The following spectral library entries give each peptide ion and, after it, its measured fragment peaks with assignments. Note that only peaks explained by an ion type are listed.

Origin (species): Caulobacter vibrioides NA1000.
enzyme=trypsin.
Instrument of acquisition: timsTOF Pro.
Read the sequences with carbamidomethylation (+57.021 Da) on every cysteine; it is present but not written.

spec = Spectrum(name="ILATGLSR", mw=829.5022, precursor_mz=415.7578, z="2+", x=[245.121,298.210,358.214,359.221,432.258,438.273,533.302,586.334,604.340,699.403,717.428], abundance=[3,2,2,3,15,3,42,12,100,3,25], label=["y2-NH3","b3","y3-NH3","y7²⁺","y4","b5-H2O","y5","y6-H2O","y6","y7-H2O","y7"])
Estimated confidence: 0.95